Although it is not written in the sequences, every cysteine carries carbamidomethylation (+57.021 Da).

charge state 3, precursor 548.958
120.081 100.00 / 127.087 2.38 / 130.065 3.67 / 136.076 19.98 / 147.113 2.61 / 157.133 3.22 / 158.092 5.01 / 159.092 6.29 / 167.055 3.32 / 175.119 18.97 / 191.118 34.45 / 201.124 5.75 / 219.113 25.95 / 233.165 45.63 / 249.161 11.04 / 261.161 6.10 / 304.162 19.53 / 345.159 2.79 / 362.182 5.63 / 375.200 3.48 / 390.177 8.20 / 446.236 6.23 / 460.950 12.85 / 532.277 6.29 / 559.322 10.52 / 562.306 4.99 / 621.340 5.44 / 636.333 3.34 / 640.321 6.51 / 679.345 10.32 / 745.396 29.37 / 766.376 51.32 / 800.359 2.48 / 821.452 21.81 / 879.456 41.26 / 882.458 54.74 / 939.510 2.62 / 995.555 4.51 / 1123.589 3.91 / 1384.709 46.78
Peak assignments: immonium F (120.081); y1-NH3+ (158.092); immonium W (159.092); y1+ (175.119); a2+ (233.165); b2+ (261.161); y2+ (304.162); b4+ (375.200); y4+ (446.236); y5+ (559.322); y10++ (562.306); y6+ (745.396); y7+ (882.458); y8+ (995.555); y10+ (1123.589); y13+ (1384.709)
Proposed sequence: FIGGFGAIHWLAAER [confident, 99%]
PTMs: none; Matched intensity: 56%; Neutral mass: 1643.852 Da

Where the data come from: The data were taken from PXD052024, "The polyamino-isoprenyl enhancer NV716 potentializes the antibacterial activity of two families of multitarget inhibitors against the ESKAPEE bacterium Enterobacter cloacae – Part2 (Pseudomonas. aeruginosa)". Organism: Pseudomonas aeruginosa BWHPSA046. Sample details: strain: PAO1; material: total cell lysate; extract: streptavidin enrichment of desthiobiotin-clicked proteins. The proteins underwent trypsin digestion. Which instrument? Q Exactive Plus. Charge deconvolution was applied to those fragments whose charge was readable.